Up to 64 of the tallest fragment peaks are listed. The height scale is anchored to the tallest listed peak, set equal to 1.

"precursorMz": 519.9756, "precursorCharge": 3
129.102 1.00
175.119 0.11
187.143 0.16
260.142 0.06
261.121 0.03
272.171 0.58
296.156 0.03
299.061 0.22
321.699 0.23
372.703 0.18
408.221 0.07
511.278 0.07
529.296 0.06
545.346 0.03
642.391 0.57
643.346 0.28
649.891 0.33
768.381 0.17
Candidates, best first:
  MKTGKELKPGTVLR [30%]
  MKTGKELKPGTVIR [30%]
  MKTGKEIKPGTVLR [30%]
These differ only by I and L, which have the same mass.
Peak identities (best match): 175.119 y1; 260.142 b2; 321.699 y6++; 642.391 y6; 649.891 y12++

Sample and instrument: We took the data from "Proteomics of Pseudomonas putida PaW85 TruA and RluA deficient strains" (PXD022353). Species sampled: Pseudomonas putida KT2440. Experimental condition: strain: PaW85 (KT2440 isogenic); material: whole cells; genotype: wild type; medium: M9 glucose + casamino acids; time: mid-log phase. Digested with trypsin. The measurements were made on LTQ Orbitrap XL.